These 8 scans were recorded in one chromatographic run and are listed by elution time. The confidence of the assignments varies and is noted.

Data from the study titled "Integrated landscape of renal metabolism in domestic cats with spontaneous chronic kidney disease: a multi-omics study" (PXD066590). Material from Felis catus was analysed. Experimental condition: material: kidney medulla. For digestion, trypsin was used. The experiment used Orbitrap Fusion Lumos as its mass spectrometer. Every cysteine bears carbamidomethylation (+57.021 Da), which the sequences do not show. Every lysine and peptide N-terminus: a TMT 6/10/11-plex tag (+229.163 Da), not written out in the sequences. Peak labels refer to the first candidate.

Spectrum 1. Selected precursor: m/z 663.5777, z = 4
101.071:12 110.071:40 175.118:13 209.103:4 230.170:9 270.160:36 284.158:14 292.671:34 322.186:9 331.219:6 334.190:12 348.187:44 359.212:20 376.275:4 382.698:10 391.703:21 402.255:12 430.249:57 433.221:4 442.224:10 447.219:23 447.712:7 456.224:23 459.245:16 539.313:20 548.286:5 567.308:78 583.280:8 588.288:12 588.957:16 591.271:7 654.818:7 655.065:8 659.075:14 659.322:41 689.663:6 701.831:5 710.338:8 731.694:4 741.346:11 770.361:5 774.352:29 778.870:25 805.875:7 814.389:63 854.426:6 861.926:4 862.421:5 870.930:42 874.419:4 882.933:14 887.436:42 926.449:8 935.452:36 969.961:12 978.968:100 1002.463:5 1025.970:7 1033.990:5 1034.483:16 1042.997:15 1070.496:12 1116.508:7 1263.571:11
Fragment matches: 175.118 y1 +R | 322.186 y2 +F | 459.245 y3 +H | 588.288 y4 +E | 774.352 y6 +GE | 887.436 y7 +L | 1002.463 y8 +D | 1116.508 y9 +N | 1263.571 y10 +F | 710.338 y11^2 +R | 778.870 y12^2 +H | 814.389 y13^2 +A | 870.930 y14^2 +I | 935.452 y15^2 +E | 978.968 y16^2 +S | 1042.997 y17^2 +Q | 359.212 b1 +E | 430.249 b2 +A | 567.308 b3 +H | 284.158 b3^2 | 348.187 b4^2 +Q | 391.703 b5^2 +S | 456.224 b6^2 +E | 548.286 b8^2 +IA | 882.933 b13^2 | 588.957 b13^3 | 731.694 b17^3 | 701.831 y11-17^2 | 770.361 y12-17^2 | 805.875 y13-17^2 | 861.926 y14-18^2 | 862.421 y14-17^2 | 926.449 y15-18^2 | 969.961 y16-18^2 | 1033.990 y17-18^2 | 1034.483 y17-17^2 | 382.698 b5-18^2 | 447.219 b6-18^2 | 447.712 b6-17^2 | 874.419 b13-17^2 | 331.219 a1 | 402.255 a2 | 539.313 a3 | 659.075 p-18^4 | 659.322 p-17^4 | 209.103 int. AH | 101.071 imm Q | 110.071 imm H | 230.170 cleaved tag
Candidate: EAHQSEIAHRFNDLGEEHFR (very strong, 99%)
PTMs: only the fixed ones
Molecular formula: C112[13C]4H172N35[15N]O36
Error: -0.8 ppm
Intensity explained: 85%
Observed mass: 2650.282 Da

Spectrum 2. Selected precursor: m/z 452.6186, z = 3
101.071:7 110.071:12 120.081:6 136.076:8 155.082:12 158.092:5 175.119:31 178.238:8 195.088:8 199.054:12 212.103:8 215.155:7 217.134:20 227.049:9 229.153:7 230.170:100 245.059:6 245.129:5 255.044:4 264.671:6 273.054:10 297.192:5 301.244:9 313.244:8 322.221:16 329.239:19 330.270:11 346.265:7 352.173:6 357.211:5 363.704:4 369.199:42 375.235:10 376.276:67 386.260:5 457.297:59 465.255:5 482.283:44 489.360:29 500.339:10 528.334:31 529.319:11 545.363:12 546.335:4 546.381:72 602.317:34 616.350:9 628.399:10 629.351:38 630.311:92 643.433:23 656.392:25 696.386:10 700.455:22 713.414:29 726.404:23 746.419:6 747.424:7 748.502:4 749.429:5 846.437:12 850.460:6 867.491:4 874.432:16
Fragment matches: 376.276 y1 +K | 489.360 y2 +L | 546.381 y3 +G | 643.433 y4 +P | 322.221 y4^2 | 700.455 y5 +G | 329.239 b1 +V | 457.297 b2 +Q | 528.334 b3 +A | 656.392 b4 +Q | 713.414 b5 +G | 867.491 b7 +PG | 696.386 b5-17 | 850.460 b7-17 | 301.244 a1 | 500.339 a3 | 628.399 a4 | 212.103 int. GPG | 101.071 imm Q | 230.170 cleaved tag
Candidate: VQAQGPGLK (very strong, 99%)
PTMs: only the fixed ones
Molecular formula: C55[13C]8H108N14[15N]2O16
Error: +0.1 ppm
Intensity explained: 48%
Observed mass: 1354.834 Da

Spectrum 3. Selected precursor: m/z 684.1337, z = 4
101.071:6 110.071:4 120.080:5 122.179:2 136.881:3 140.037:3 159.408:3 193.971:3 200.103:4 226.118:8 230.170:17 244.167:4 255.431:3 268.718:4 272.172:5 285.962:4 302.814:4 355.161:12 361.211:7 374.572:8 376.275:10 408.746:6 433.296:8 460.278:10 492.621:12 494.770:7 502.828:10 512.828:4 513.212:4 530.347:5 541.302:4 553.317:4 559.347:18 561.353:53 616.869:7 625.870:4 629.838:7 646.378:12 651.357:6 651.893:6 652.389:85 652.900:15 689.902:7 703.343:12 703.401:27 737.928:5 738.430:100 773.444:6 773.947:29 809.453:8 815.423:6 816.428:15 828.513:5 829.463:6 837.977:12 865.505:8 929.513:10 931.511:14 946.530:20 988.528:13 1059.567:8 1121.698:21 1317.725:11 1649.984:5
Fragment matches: 272.172 y2 +PR | 512.828 y7^2 | 1121.698 y8 +P | 561.353 y8^2 | 374.572 y8^3 | 625.870 y9^2 +E | 689.902 y10^2 +Q | 738.430 y11^2 +P | 492.621 y11^3 | 773.947 y12^2 +A | 837.977 y13^2 +Q | 361.211 b1 +M | 460.278 b2 +V | 559.347 b3 +V | 646.378 b4 +S | 703.401 b5 +G | 931.511 b7 +LD | 988.528 b8 +G | 1059.567 b9 +A | 616.869 y9-18^2 | 829.463 y13-17^2 | 200.103 int. AQ | 226.118 int. PQ | 355.161 int. PQE | 101.071 imm Q | 230.170 cleaved tag
Candidate: MVVSGLDGAQAPQEPPKQGLPR (very strong, 99%)
PTMs: only the fixed ones
Molecular formula: C114[13C]8H203N31[15N]2O35S
Error: +0.3 ppm
Intensity explained: 56%
Observed mass: 2732.506 Da

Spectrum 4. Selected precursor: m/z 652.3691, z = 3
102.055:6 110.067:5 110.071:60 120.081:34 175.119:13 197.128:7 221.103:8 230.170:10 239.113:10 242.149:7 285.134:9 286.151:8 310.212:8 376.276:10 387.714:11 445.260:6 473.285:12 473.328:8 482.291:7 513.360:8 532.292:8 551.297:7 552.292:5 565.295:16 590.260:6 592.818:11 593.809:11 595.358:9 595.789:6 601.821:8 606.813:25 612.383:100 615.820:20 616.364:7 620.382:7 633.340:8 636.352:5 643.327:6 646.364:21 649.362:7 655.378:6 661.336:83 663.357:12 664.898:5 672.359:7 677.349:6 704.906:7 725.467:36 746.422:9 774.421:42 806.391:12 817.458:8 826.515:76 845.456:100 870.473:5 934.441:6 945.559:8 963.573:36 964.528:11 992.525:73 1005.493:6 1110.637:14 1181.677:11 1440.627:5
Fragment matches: 175.119 y1 +R | 612.383 y5 | 725.467 y6 +I | 826.515 y7 +T | 963.573 y8 +H | 482.291 y8^2 | 1110.637 y9 +F | 1181.677 y10 +A | 445.260 b3 +GGT | 532.292 b4 +S | 661.336 b5 +E | 774.421 b6 +I | 845.456 b7 +A | 992.525 b8 +F | 565.295 b9^2 +H | 615.820 b10^2 +T | 672.359 b11^2 +I | 286.151 y2-17 | 595.358 y5-17 | 945.559 y8-18 | 473.285 y8-18^2 | 643.327 b5-18 | 606.813 b10-18^2 | 663.357 b11-18^2 | 633.340 a5 | 746.422 a6 | 817.458 a7 | 964.528 a8 | 646.364 p-18^3 | 197.128 int. PV | 221.103 int. HT-18 | 239.113 int. HT | 242.149 int. IQ | 285.134 int. FH | 310.212 int. IPV | 102.055 imm E | 110.071 imm H | 120.081 imm F | 230.170 cleaved tag
Candidate: GGTSEIAFHTIPVIQR (very strong, 99%)
PTMs: only the fixed ones
Molecular formula: C85[13C]4H144N23[15N]O25
Error: +0.8 ppm
Intensity explained: 84%
Observed mass: 1954.085 Da

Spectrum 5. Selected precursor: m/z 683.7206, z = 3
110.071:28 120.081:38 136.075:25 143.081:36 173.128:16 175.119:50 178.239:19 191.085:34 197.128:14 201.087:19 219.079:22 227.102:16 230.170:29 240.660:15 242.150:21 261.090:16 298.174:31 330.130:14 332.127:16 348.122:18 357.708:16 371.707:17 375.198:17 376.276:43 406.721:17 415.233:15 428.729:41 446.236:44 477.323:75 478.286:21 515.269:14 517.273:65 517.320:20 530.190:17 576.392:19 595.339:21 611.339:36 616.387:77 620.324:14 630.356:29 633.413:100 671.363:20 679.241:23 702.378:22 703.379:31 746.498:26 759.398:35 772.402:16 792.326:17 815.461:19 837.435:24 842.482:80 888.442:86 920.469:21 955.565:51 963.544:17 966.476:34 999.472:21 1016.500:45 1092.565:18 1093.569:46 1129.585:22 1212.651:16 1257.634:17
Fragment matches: 376.276 y1 +K | 477.323 y2 +T | 576.392 y3 +V | 633.413 y4 +G | 746.498 y5 +L | 963.544 y7 +GC | 517.320 b3 +SIS | 616.387 b4 +V | 842.482 b6 +PE | 955.565 b7 +L | 595.339 y9-18^2 | 230.170 cleaved tag
Candidate: SISVPELMGCLGVTK (very strong, 99%)
PTMs: only the fixed ones
Molecular formula: C84[13C]8H159N19[15N]2O26S2
Error: -0.8 ppm
Intensity explained: 29%
Observed mass: 2048.140 Da

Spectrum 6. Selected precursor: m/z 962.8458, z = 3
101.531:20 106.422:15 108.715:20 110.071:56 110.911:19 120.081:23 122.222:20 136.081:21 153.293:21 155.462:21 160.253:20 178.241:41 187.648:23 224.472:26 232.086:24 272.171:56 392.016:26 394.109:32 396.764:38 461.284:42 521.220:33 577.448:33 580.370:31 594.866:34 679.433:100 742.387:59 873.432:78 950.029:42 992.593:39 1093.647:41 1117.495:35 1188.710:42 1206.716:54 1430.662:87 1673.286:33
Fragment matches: 272.171 y2 +PR | 742.387 y6 | 873.432 y7 +M | 1117.495 y9 +ED | 1430.662 y12 +AEI | 580.370 b4 | 679.433 b5 +V | 992.593 b8 +LEA | 1093.647 b9 +T | 1206.716 b10 +L | 950.029 b16^2 | 1188.710 b10-18 | 110.071 imm H | 120.081 imm F
Candidate: GPPVVLEATLHLAEIEDMPPFEPR (strong, 90%)
PTMs: only the fixed ones
Molecular formula: C129[13C]4H209N30[15N]O38S
Error: -1.5 ppm
Intensity explained: 57%
Observed mass: 2885.516 Da

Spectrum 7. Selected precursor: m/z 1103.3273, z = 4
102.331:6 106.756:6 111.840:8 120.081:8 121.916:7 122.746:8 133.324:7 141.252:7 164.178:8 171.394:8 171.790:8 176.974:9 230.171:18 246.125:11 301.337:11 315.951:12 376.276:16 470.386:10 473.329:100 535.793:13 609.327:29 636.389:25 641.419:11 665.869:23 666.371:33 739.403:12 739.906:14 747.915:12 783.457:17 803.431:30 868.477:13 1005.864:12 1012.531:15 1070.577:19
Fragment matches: 376.276 y1 +K | 473.329 y2 +P | 636.389 y3 +Y | 783.457 y4 +F | 1012.531 y6 +ND | 1070.577 b8 | 535.793 b8^2 | 609.327 b9^2 +F | 665.869 b10^2 +L | 739.403 b11^2 +F | 803.431 b12^2 +Q | 120.081 imm F | 230.171 cleaved tag | 666.371 b10^2+i | 739.906 b11^2+i
Candidate: RSDAQPSVFLFQPSLDELHTGSASIVCILNDFYPK (strong, 90%)
PTMs: only the fixed ones
Molecular formula: C194[13C]8H311N47[15N]2O59S
Error: +0.7 ppm
Intensity explained: 68%
Observed mass: 4409.280 Da

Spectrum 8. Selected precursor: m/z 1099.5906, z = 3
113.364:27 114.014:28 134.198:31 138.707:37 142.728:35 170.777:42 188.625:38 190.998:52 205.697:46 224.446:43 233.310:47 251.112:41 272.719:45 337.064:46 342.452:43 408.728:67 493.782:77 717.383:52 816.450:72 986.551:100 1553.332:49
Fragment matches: 717.383 b5 | 816.450 b6 +V | 986.551 b8 +VA
Candidate: MGVEAVVALLQATPETPACVVSLSGNQAVR (weak, 60%)
Observed mass: 3295.750 Da